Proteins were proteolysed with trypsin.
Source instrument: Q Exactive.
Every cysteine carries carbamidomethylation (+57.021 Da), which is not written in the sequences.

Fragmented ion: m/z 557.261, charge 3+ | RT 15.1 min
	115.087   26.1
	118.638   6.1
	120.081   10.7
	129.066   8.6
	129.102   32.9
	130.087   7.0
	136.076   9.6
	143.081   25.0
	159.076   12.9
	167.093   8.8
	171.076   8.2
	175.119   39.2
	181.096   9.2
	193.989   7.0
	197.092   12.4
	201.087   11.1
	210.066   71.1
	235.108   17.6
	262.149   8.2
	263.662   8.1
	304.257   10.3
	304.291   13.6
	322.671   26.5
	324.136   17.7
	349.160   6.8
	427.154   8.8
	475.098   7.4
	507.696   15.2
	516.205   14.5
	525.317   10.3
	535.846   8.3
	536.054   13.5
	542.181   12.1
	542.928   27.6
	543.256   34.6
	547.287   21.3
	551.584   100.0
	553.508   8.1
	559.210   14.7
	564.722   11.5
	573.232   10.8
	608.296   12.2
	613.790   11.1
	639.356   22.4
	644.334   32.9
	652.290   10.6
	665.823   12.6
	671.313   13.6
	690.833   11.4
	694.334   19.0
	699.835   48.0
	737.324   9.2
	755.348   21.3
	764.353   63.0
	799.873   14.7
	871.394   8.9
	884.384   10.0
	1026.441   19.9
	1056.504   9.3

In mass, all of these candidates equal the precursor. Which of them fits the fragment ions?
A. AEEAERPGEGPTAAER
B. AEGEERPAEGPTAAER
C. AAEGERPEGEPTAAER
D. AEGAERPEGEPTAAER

Answer: C (AAEGERPEGEPTAAER).

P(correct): 99%
Marked peaks: prec-NH3(3+) at 551.584, y14(2+) at 764.353, y13(2+) at 699.835, y1 at 175.119, y6 at 644.334, y6(2+) at 322.671, a2 at 115.087, b2 at 143.081, y14-H2O(2+) at 755.348, y5 at 547.287, b10 at 1026.441, y15(2+) at 799.873, y12(2+) at 671.313, y13-H2O(2+) at 690.833, internal-AE at 201.087, y10 at 1056.504